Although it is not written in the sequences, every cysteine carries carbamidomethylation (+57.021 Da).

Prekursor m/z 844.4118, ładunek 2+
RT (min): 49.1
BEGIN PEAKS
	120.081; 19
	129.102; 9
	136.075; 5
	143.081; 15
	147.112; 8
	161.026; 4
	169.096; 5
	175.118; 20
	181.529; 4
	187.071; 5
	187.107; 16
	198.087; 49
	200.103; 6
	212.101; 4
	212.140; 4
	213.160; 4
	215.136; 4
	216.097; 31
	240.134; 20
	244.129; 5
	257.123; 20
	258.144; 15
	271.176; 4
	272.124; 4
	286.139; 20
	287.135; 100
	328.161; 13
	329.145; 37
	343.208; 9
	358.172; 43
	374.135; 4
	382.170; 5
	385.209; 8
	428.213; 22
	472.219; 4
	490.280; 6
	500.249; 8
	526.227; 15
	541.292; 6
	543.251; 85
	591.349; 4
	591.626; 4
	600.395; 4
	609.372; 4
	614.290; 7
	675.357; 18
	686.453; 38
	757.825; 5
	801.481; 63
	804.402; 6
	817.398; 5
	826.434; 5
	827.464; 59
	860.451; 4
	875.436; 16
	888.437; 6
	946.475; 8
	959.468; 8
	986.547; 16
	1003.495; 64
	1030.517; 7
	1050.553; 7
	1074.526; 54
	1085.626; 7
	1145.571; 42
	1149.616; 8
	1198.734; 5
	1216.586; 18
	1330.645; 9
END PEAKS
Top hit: [Carbamyl]-TAAANAAAGAAENAFRAP
Reliability: 99%
Other candidates: n/a
Mods: carbamylation on the N-terminus
Calculated mass: 1686.8074 Da
Precursor error: +1.0 ppm
Matched intensity: 60%
Protein match: Secretory carrier-associated membrane protein 3 (SCAMP3, O14828)
Taxon: Homo sapiens
Labelled peaks: 120.081: Imm-F, 143.081: internal AA, 169.096: y2-H2O, 187.107: y2, 198.087: b2-H2O, 200.103: internal AAG, 216.097: b2, 257.123: internal AAN, 272.124: internal AAE, 287.135: b3, 328.161: internal AAAN, 329.145: internal GAAE, 343.208: y3, 358.172: b4, 472.219: b5, 490.280: y4, 526.227: b6-NH3, 543.251: b6, 614.290: b7, 675.357: y6, 804.402: y7, 875.436: y8, 946.475: y9, 1003.495: y10, 1074.526: y11, 1145.571: y12, 1330.645: y14

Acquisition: Organism(s): Homo sapiens. Recorded for this sample: material: lung tissue; clinical group: lung squamous cell carcinoma tumor; method: label-free LC-MS/MS, Q Exactive, basic reversed-phase fractionation; fraction: bRPLC fraction 04. Peptides were fragmented with HCD.